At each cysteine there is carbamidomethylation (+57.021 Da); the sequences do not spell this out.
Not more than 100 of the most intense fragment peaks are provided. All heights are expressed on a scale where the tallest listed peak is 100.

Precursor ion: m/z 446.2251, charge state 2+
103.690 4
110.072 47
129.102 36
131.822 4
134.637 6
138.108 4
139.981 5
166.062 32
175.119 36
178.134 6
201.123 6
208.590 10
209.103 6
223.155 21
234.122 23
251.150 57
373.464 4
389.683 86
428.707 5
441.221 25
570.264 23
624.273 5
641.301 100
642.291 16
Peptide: LHAEHER - 99%
PTMs: none
Formula: C37H58N14O12
Calculated mass: 890.4359 Da
Bonds covered: 5 of 6
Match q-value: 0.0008
Source protein: ELKS/Rab6-interacting/CAST family member 1 (ERC1, Q8IUD2)
Location: 270-276
Order not fixed by the main ion series: H5-E6
Ion assignments: {"110.07": "imm H", "175.12": "y1", "209.10": "HA internal", "223.16": "a2", "251.15": "b2", "389.68": "y6(2+)", "441.22": "y3", "570.26": "y4", "624.27": "y5-17", "641.30": "y5"}

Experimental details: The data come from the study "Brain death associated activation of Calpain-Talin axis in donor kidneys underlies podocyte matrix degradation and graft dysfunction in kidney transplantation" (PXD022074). Source organism: Homo sapiens. Proteins were digested with trypsin. Tandem mass spectra were obtained on Q Exactive HF.